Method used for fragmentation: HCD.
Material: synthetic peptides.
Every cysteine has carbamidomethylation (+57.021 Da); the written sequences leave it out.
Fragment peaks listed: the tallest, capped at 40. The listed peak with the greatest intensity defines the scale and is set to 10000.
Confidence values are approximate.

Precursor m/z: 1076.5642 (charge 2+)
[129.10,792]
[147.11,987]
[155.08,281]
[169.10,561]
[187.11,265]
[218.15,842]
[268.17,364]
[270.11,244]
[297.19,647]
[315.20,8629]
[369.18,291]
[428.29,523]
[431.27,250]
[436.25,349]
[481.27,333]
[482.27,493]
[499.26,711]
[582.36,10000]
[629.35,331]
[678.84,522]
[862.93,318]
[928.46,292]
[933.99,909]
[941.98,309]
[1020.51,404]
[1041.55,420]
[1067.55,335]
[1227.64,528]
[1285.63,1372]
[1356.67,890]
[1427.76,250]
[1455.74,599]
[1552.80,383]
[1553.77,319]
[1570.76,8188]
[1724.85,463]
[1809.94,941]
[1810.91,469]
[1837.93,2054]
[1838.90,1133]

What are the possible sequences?
GLDGRPGQFLWEVDPGLPAK [0.99]

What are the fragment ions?
582.36 y(6), 315.20 y(3), 1570.76 b(14), 1837.93 b(17), 147.11 y(1), 1809.94 y(16), 933.99 y(17)++, 1356.67 b(12), 218.15 y(2), 129.10 y(1)-H2O, 499.26 b(5), 297.19 y(3)-H2O, 1455.74 b(13), 169.10 internal PA, 1227.64 b(11), 428.29 y(4), 678.84 b(12)++, 1724.85 b(16), 1041.55 b(10), 268.17 internal PGL, 436.25 internal PGLPA, 1067.55 p-H2O++, 862.93 b(16)++, 928.46 b(9), 155.08 internal PG, 270.11 internal DPG

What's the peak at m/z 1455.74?
Identity of m/z 1455.74: b(13) - the first 13 residues (GLDGRPGQFLWEV), charge 1+.